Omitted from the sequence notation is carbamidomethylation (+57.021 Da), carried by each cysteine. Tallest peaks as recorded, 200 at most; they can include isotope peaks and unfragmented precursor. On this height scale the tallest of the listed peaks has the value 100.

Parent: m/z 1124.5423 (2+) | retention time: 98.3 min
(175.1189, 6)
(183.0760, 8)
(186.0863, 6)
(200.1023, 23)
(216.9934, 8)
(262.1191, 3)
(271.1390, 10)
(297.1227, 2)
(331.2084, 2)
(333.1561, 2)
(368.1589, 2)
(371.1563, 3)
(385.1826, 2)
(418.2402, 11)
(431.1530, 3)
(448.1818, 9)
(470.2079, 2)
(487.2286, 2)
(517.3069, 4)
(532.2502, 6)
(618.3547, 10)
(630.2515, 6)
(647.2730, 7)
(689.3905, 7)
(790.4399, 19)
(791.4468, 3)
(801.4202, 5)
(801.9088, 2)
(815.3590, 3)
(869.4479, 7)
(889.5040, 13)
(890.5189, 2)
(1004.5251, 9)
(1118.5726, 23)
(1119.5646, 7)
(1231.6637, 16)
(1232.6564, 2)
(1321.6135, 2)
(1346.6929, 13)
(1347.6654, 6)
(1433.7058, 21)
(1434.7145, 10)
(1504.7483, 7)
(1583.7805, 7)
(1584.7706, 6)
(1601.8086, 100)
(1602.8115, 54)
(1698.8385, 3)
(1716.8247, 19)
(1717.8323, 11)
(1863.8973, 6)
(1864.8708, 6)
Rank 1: AQANFDPASDINDVTATVSGVR
Certainty: very high
Modified residues: none | Precursor error: -3.0 ppm | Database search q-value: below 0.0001 | Source protein: Uncharacterized protein (SMU_503c, Q8DVI5) | Measured neutral mass: 2247.070 Da | Residues whose order the peaks leave open: A1-Q2, G20-V21
Interpreted peaks: 175.12 -> y1, 183.08 -> b2-NH3, 186.09 -> internal AN, 200.10 -> b2, 262.12 -> internal NF, 271.14 -> b3, 331.21 -> y3, 333.16 -> internal ANF, 368.16 -> b4-NH3, 371.16 -> internal DPAS, 385.18 -> b4, 418.24 -> y4, 448.18 -> internal ANFD, 517.31 -> y5, 532.25 -> b5, 618.35 -> y6, 630.25 -> b6-NH3, 647.27 -> b6, 689.39 -> y7, 790.44 -> y8, 791.45 -> y8 isotope, 801.42 -> y16++, 815.36 -> b8, 889.50 -> y9, 1004.53 -> y10, 1118.57 -> y11, 1231.66 -> y12, 1232.66 -> y12 isotope, 1346.69 -> y13, 1433.71 -> y14, 1434.71 -> y14 isotope, 1504.75 -> y15, 1583.78 -> y16-H2O, 1584.77 -> y16-H2O isotope, 1601.81 -> y16, 1602.81 -> y16 isotope, 1698.84 -> y17-H2O, 1716.82 -> y17, 1717.83 -> y17 isotope, 1863.90 -> y18

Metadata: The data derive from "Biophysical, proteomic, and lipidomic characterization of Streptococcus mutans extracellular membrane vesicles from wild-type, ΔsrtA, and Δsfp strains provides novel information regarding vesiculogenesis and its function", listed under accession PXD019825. The sample originates from Streptococcus mutans serotype C. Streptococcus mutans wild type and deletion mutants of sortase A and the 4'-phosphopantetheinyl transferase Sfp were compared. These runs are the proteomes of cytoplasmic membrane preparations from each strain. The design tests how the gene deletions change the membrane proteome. Experimental condition: material: cytoplasmic membrane; medium: Terleckyj defined medium; genotype: srtA deletion. The sample was digested using trypsin. Data were collected on Q Exactive HF.